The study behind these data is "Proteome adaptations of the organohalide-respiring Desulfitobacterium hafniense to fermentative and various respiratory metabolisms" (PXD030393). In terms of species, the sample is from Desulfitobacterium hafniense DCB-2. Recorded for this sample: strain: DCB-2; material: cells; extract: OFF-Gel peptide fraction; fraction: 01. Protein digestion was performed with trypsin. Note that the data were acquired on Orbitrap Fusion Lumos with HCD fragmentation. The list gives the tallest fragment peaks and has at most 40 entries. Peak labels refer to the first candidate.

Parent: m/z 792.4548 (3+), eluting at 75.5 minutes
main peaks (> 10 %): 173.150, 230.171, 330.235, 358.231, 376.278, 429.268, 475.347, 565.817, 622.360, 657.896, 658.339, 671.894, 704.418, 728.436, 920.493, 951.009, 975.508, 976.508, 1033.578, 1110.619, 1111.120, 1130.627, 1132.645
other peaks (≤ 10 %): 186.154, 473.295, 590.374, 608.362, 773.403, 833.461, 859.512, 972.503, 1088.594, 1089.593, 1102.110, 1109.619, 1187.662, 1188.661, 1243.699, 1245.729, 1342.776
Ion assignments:
mz,ion
376.278,y(1)
475.347,y(2)
590.374,y(3)
704.418,y(4)
833.461,y(5)
920.493,y(6)
1033.578,y(7)
1132.645,y(8)
1245.729,y(9)
859.512,y(11)++
358.231,b(1)
429.268,b(2)
658.339,b(5)
1130.627,b(7)
565.817,b(7)++
622.360,b(8)++
1342.776,b(9)
671.894,b(9)++
728.436,b(10)++
951.009,b(14)++
330.235,a(1)
473.295,internal-DK[TMT6plex]
230.171,tag ion
Peptide call: [TMT6plex]-QAGGDK[TMT6plex]DIVISENDVK[TMT6plex] (prob. 99%)
Monoisotopic mass: 2374.3312 Da | Matched intensity: 77% | Bond coverage: 12 of 15 | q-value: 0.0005 | Peptide ends: one end was not made by the enzyme | Order not shown by the fragments: G3-D5, K6-D7